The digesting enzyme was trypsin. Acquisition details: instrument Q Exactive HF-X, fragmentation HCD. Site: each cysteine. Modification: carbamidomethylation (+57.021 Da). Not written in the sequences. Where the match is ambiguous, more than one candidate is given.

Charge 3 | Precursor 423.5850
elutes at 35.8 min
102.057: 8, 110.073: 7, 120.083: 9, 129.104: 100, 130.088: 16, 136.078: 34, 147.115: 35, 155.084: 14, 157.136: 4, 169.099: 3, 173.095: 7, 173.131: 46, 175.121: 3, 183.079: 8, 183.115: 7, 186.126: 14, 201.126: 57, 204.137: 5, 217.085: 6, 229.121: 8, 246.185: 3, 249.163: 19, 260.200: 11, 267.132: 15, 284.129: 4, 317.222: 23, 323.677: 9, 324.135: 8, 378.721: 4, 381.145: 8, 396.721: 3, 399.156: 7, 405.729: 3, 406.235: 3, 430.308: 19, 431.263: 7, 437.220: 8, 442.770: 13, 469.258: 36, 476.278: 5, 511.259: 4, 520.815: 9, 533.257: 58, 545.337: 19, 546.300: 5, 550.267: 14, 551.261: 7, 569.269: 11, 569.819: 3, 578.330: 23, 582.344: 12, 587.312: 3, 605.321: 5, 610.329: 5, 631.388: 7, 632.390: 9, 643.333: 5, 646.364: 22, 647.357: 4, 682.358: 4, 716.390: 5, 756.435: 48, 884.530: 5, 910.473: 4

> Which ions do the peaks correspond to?
| m/z | ion |
|---|---|
| 147.115 | y(1) +K |
| 246.185 | y(2) +V |
| 431.263 | y(4) +AN |
| 546.300 | y(5) +D |
| 756.435 | y(7) +PI |
| 378.721 | y(7)++ |
| 884.530 | y(8) +K |
| 442.770 | y(8)++ |
| 520.815 | y(10)++ +GV |
| 578.330 | y(11)++ +D |
| 229.121 | b(2) +ID |
| 129.104 | y(1)-H2O |
| 130.088 | y(1)-NH3 |
| 569.819 | y(11)-NH3++ |
| 201.126 | a(2) |
| 511.259 | PIDAN internal |
| 610.329 | PIDANV internal |

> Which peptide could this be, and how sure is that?
IDGVKPIDANVK, 99%

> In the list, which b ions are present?
b2.

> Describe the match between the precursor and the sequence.
Calculated m/z: 423.5785; error: +15.4 ppm.

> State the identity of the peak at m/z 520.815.
That peak, m/z 520.815, is y(10)++: the last 10 residues (GVKPIDANVK), charge 2+.